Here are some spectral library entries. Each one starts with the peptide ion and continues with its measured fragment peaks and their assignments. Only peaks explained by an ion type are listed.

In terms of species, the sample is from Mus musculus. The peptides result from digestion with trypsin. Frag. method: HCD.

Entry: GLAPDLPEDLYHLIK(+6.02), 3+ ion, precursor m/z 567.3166
110.072|9% <imm(H)>;
135.122|7% <y1-H2O>;
136.076|8% <imm(Y)>;
136.106|7% <y1-NH3>;
143.118|100% <a2>;
153.133|14% <y1>;
171.113|78% <b2>;
185.092|13% <PD-CO internal>;
199.107|5% <PE-CO internal>;
213.087|80% <PD internal>;
227.102|4% <PE internal>;
242.150|11% <b3>;
251.150|5% <HL internal>;
266.216|8% <y2>;
284.123|15% <APD internal>;
326.170|23% <PDL internal>;
342.129|8% <PED internal>;
379.301|7% <y3>;
414.213|5% <LYH internal>;
486.936|7% <y12+++>;
487.269|8% <y12+++ M+1>;
516.359|11% <y4>;
623.860|5% <y10++>;
679.422|9% <y5>;
755.335|8% <PEDLYH internal>;
792.505|5% <y6>;
907.534|8% <y7>;
1036.572|6% <y8>;
1133.628|28% <y9>
ID confidence: secure, 99%